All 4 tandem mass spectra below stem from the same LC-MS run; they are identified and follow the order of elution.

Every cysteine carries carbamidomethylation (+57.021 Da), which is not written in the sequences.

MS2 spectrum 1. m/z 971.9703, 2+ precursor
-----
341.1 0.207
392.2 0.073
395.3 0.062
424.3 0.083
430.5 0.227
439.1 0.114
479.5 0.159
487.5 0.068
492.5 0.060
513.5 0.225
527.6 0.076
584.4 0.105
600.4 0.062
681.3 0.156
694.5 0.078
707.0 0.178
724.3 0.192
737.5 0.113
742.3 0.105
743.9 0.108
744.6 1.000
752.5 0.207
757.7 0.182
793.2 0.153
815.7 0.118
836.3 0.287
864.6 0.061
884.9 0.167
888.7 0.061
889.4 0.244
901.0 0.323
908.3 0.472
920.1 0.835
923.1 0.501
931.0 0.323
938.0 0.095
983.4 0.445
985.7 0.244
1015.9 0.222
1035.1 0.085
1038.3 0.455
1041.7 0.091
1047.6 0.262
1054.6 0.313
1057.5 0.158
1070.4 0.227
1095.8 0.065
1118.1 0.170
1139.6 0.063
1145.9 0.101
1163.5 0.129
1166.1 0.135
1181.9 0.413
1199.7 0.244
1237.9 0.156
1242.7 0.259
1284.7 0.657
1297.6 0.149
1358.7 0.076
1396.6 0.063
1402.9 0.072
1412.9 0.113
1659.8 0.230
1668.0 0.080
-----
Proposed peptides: {"EGGDATKTEAPAAPAAQETK": "90%"}
Monoisotopic mass: 1941.9280 Da; Intensity explained: 35%; Protein match: Brain acid soluble protein 1 (BASP1, P80724); Stretches of unproven order: E1-D4, T8-E9, P14-K20
Ion assignments: {"744.6": "y7", "815.7": "y8 +A", "983.4": "y10 +PA", "492.5": "y10^2", "1054.6": "y11 +A", "1284.7": "y13 +TE", "1412.9": "y14 +K", "707.0": "y14^2", "757.7": "y15^2 +T", "793.2": "y16^2 +A", "430.5": "b5", "889.4": "b9", "1057.5": "b11 +AP", "1199.7": "b13 +AA", "600.4": "b13^2", "341.1": "b4-H2O", "742.3": "b8-H2O", "1668.0": "a18"}

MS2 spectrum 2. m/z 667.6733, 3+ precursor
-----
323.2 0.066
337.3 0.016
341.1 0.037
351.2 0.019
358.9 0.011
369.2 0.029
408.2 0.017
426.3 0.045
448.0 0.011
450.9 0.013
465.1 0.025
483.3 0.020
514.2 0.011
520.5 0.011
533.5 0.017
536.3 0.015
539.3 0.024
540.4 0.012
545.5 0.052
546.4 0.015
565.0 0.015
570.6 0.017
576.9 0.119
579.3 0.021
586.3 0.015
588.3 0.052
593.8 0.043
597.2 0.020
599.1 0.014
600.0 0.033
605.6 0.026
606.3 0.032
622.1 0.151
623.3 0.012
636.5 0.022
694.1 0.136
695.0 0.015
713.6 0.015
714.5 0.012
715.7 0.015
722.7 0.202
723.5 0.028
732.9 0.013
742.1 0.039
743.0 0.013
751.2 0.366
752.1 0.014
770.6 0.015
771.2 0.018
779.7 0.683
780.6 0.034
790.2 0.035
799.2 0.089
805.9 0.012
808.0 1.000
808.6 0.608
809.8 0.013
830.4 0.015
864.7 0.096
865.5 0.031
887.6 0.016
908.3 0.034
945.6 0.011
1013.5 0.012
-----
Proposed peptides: {"EGSIGGGGGSGGGGGGGGLKPSITK": "99%"}
Monoisotopic mass: 1999.9923 Da; Intensity explained: 62%; Protein match: Synaptic Ras GTPase activating protein 1 (SYNGAP1, F1MBI8); Stretches of unproven order: E1-S3, G9-S10, G11-K25
Ion assignments: {"622.1": "y15^2", "694.1": "y17^2 +GS", "722.7": "y18^2 +G", "751.2": "y19^2 +G", "779.7": "y20^2 +G", "808.0": "y21^2 +G", "864.7": "y22^2 +I", "576.9": "y22^3", "369.2": "b4-H2O", "426.3": "b5-H2O", "483.3": "b6-H2O", "597.2": "b8-H2O"}

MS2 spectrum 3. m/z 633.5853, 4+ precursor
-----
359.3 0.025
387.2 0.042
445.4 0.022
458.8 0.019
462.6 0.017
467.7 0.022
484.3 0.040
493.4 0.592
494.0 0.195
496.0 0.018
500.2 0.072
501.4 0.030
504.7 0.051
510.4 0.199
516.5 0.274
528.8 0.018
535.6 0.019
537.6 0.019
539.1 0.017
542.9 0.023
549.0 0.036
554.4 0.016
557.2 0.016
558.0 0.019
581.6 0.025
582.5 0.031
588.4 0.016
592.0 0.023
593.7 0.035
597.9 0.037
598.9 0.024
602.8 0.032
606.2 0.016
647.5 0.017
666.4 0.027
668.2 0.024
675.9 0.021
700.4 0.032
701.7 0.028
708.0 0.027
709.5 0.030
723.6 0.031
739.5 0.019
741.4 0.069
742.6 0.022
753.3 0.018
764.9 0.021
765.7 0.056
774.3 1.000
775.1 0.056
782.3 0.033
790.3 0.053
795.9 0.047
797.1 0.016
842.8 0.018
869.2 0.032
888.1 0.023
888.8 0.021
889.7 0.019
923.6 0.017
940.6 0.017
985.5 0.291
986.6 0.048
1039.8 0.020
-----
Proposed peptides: {"KQSPPKKPVSAAPTEPFDNTTYK": "90%"}
Monoisotopic mass: 2530.3068 Da; Intensity explained: 61%; Protein match: NADH dehydrogenase [ubiquinone] flavoprotein 3, mitochondrial (NDUFV3, P25712); Stretches of unproven order: K1-K6, K7-T14, P16-F17, D18-K23
Ion assignments: {"741.4": "y6", "985.5": "y8 +PF", "493.4": "y8^2", "666.4": "b6", "709.5": "b14^2", "774.3": "b15^2 +E", "516.5": "b15^3", "510.4": "a5 or b15-H2O^3", "742.6": "y6 iso1", "986.6": "y8 iso1"}

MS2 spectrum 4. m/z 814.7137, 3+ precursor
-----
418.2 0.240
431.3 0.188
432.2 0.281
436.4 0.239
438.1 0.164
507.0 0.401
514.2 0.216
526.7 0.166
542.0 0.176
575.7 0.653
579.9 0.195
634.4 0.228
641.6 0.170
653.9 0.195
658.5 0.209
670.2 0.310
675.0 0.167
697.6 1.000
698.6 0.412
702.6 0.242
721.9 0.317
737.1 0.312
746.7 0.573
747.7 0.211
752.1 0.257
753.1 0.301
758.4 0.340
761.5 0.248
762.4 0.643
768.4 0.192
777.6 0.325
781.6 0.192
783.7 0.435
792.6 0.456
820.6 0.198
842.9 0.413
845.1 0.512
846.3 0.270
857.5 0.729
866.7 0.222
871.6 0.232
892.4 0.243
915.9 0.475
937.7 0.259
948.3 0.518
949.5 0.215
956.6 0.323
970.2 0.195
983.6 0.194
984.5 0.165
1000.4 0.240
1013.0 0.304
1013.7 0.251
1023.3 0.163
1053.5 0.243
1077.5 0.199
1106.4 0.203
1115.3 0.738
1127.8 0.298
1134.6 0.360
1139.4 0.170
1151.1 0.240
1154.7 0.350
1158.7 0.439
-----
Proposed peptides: {"NVTESPSFSGGDNPPVVFSSDFR": "90%"}
Monoisotopic mass: 2441.1135 Da; Intensity explained: 18%; Protein match: Myelin associated glycoprotein (MAG, A0AAA9TU91); Stretches of unproven order: N1-V2, T3-E4, S5-P14, F18-F22
Ion assignments: {"758.4": "y6", "857.5": "y7 +V", "956.6": "y8 +V", "1053.5": "y9 +P", "1000.4": "y19^2", "1115.3": "y21^2 +TE", "842.9": "b17^2", "1134.6": "b22^2", "514.2": "b5-NH3"}

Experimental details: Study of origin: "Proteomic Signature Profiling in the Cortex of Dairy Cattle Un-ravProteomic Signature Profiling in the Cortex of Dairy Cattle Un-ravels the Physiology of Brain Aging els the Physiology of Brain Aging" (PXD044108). The sample material stems from Bos taurus. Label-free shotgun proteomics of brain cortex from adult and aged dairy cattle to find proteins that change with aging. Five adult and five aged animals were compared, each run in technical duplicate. Recorded for this sample: material: brain cortex; health: healthy; treatment: adult (7-12 years). Enzyme used for proteolysis: trypsin. Instrument used: LTQ Orbitrap. Fragmentation used: CID. Fragment tolerance: 0.5 m/z.